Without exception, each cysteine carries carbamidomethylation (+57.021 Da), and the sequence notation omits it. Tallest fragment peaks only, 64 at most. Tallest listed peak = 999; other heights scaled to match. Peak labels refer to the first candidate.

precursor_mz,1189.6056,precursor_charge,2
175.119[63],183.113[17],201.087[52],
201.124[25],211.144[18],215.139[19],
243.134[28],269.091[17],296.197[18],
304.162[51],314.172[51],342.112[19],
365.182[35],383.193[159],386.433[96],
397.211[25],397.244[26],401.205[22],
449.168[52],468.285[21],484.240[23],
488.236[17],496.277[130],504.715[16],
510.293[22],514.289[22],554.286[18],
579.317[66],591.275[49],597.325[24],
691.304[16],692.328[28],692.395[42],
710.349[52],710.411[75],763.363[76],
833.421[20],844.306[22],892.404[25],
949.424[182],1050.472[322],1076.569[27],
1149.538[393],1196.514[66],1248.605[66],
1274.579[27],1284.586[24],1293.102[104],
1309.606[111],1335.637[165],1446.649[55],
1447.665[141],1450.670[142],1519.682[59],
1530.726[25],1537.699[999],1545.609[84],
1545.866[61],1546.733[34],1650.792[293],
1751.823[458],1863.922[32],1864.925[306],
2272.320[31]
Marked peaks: y1 +R 175.12, y2 +E 304.16, y5 +SAE 591.28, y6 +T 692.33, y7 +A 763.36, y8 +E 892.40, y9 +G 949.42, y10 +T 1050.47, y11 +V 1149.54, y12 +V 1248.61, y13 +S 1335.64, y14 +D 1450.67, y15 +S 1537.70, y16 +I 1650.79, y17 +T 1751.82, y18 +L 1864.93, b2 +EA 201.09, b3 +L 314.17, b4 +S 401.21, b5 +I 514.29, y15-H2O 1519.68, b4-H2O 383.19, b5-H2O 496.28, b7-H2O 710.41, internal LS-H2O 183.11, internal LS 201.12, internal LT 215.14
Candidate sequences:
- EALSILTISDSVVTGEATSAEER	0.99
Matched intensity: 74%; From protein: Uridine phosphorylase (deoD, A0A0B7GV64); Residues the ladder does not order: E1-A2, S19-E21

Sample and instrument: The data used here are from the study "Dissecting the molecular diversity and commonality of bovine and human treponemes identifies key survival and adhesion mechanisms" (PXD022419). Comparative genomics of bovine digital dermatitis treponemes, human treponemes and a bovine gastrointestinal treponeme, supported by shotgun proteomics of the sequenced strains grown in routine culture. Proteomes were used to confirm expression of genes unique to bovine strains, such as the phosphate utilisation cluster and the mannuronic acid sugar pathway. Recorded for this sample: organism: Treponema phagedenis; material: cell pellet. Protein digestion was performed with trypsin. These spectra were measured on Q Exactive.